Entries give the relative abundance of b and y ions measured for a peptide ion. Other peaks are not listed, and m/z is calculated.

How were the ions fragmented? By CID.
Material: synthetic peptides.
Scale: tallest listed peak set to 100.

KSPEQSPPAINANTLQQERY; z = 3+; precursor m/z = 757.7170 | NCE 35
(234.116) 3.2 <y3++>
(298.145) 1.1 <y4++>
(313.187) 2.8 <b3>
(329.164) 6.5 <b6++>
(338.182) 27.2 <y2>
(362.175) 9.2 <y5++>
(418.717) 2.8 <y6++>
(426.217) 6.4 <b8++>
(442.230) 12.0 <b4>
(467.225) 38.5 <y3>
(469.241) 24.5 <y7++>
(518.277) 23.4 <b10++>
(526.262) 10.8 <y8++>
(561.781) 18.6 <y9++>
(570.288) 9.6 <b5>
(575.299) 34.1 <b11++>
(595.283) 59.1 <y4>
(610.817) 83.5 <b12++>
(618.802) 8.3 <y10++>
(657.320) 42.7 <b6>
(667.839) 90.4 <b13++>
(718.362) 54.5 <b14++>
(723.342) 66.6 <y5>
(774.904) 33.8 <b15++>
(807.915) 21.6 <y14++>
(836.426) 37.1 <y6>
(838.934) 48.0 <b16++>
(851.426) 8.1 <b8>
(851.431) 8.1 <y15++>
(902.963) 57.0 <b17++>
(915.461) 4.3 <y16++>
(922.463) 19.3 <b9>
(937.474) 19.3 <y7>
(967.484) 100.0 <b18++>
(1028.508) 4.5 <y18++>
(1035.547) 25.9 <b10>
(1045.535) 35.4 <b19++>
(1051.517) 22.6 <y8>
(1072.024) 4.0 <y19++>
(1122.554) 12.9 <y9>
(1149.590) 26.8 <b11>
(1220.627) 44.4 <b12>
(1236.597) 13.6 <y10>
(1334.670) 8.4 <b13>
(1349.681) 0.7 <y11>
(1420.718) 5.1 <y12>
(1435.718) 0.9 <b14>
(1548.802) 0.4 <b15>

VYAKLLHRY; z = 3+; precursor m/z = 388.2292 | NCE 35
(182.081) 0.6 <y1>
(238.124) 1.4 <y3++>
(263.139) 8.0 <b2>
(288.181) 0.1 <b5++>
(294.666) 1.1 <y4++>
(334.176) 2.1 <b3>
(338.182) 1.3 <y2>
(344.723) 0.4 <b6++>
(351.208) 1.5 <y5++>
(413.253) 0.1 <b7++>
(415.256) 5.0 <y6++>
(450.774) 89.8 <y7++>
(462.271) 0.2 <b4>
(475.241) 4.5 <y3>
(491.303) 1.4 <b8++>
(532.306) 100.0 <y8++>
(575.355) 0.3 <b5>
(588.325) 3.0 <y4>
(688.439) 0.2 <b6>
(701.409) 4.1 <y5>
(829.504) 0.2 <y6>
(900.541) 0.1 <y7>

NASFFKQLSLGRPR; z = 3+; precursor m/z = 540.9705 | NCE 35
(175.119) 0.6 <y1>
(186.087) 3.6 <b2>
(214.640) 0.3 <y3++>
(243.151) 1.2 <y4++>
(272.172) 0.7 <y2>
(273.119) 1.0 <b3>
(299.693) 1.0 <y5++>
(343.209) 1.7 <y6++>
(348.179) 1.2 <b6++>
(399.751) 1.3 <y7++>
(412.208) 18.5 <b7++>
(420.188) 0.7 <b4>
(428.273) 1.3 <y3>
(463.780) 6.0 <y8++>
(485.294) 1.5 <y4>
(527.828) 8.0 <y9++>
(567.256) 1.2 <b5>
(597.319) 0.3 <b11++>
(598.378) 0.7 <y5>
(601.362) 19.8 <y10++>
(674.896) 32.6 <y11++>
(675.370) 32.6 <b12++>
(685.410) 2.7 <y6>
(695.351) 0.7 <b6>
(718.412) 100.0 <y12++>
(723.896) 1.3 <b13++>
(753.931) 7.4 <y13++>
(798.494) 0.1 <y7>
(823.410) 0.4 <b7>
(926.553) 0.1 <y8>
(936.494) 0.4 <b8>
(1023.526) 0.1 <b9>
(1193.631) 0.1 <b11>

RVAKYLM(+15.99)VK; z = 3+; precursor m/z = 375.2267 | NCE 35
(147.113) 10.9 <y1>
(164.111) 0.3 <b3++>
(197.112) 1.9 <y3++>
(228.158) 11.2 <b4++>
(246.181) 6.9 <y2>
(253.654) 1.5 <y4++>
(256.177) 8.6 <b2>
(309.690) 57.2 <b5++>
(327.214) 62.6 <b3>
(335.186) 68.2 <y5++>
(366.232) 10.8 <b6++>
(393.217) 40.6 <y3>
(399.233) 4.9 <y6++>
(434.752) 1.4 <y7++>
(439.749) 3.6 <b7++>
(455.309) 100.0 <b4>
(484.286) 2.0 <y8++>
(489.284) 21.7 <b8++>
(506.301) 74.1 <y4>
(618.372) 2.5 <b5>
(669.364) 37.4 <y5>
(731.456) 1.3 <b6>
(797.459) 0.8 <y6>
(868.496) 0.6 <y7>
(878.492) 0.3 <b7>
(967.565) 0.1 <y8>

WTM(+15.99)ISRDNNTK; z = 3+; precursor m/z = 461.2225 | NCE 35
(147.113) 1.9 <y1>
(248.160) 1.8 <y2>
(288.134) 12.7 <b2>
(296.140) 0.4 <y5++>
(362.203) 2.1 <y3>
(374.191) 11.0 <y6++>
(396.197) 2.9 <b6++>
(417.707) 34.9 <y7++>
(453.711) 3.8 <b7++>
(474.249) 36.7 <y8++>
(476.246) 9.4 <y4>
(510.732) 0.6 <b8++>
(547.767) 86.3 <y9++>
(548.254) 64.3 <b4>
(567.753) 2.3 <b9++>
(591.273) 8.2 <y5>
(598.290) 100.0 <y10++>
(618.277) 68.5 <b10++>
(635.286) 0.4 <b5>
(747.374) 0.3 <y6>
(791.387) 0.3 <b6>
(834.406) 0.2 <y7>
(947.490) 0.1 <y8>
(1134.500) 0.1 <b9>

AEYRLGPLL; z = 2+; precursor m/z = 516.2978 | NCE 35
(201.087) 18.5 <b2>
(245.186) 1.5 <y2>
(342.239) 38.2 <y3>
(345.682) 0.3 <b6++>
(364.150) 2.9 <b3>
(394.208) 10.9 <b7++>
(399.260) 14.8 <y4>
(416.258) 7.8 <y7++>
(450.751) 100.0 <b8++>
(480.779) 3.3 <y8++>
(520.251) 0.9 <b4>
(633.336) 19.1 <b5>
(668.445) 8.5 <y6>
(690.357) 43.5 <b6>
(787.410) 1.2 <b7>
(831.509) 51.0 <y7>
(900.494) 23.4 <b8>
(960.551) 0.5 <y8>

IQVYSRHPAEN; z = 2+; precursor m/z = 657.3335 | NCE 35
(242.150) 16.7 <b2>
(262.103) 2.1 <y2>
(333.140) 1.3 <y3>
(341.218) 10.6 <b3>
(374.211) 0.6 <b6++>
(430.193) 39.5 <y4>
(442.741) 0.6 <b7++>
(487.228) 2.9 <y8++>
(491.267) 2.8 <b8++>
(504.282) 3.5 <b4>
(526.785) 34.5 <b9++>
(536.762) 18.2 <y9++>
(567.252) 8.6 <y5>
(591.307) 100.0 <b10++>
(591.314) 100.0 <b5>
(600.791) 22.6 <y10++>
(723.353) 4.7 <y6>
(747.415) 12.5 <b6>
(810.385) 14.6 <y7>
(884.474) 63.2 <b7>
(973.449) 28.3 <y8>
(981.526) 2.0 <b8>
(1052.564) 3.2 <b9>
(1072.517) 32.8 <y9>
(1181.606) 0.5 <b10>
(1200.576) 0.4 <y10>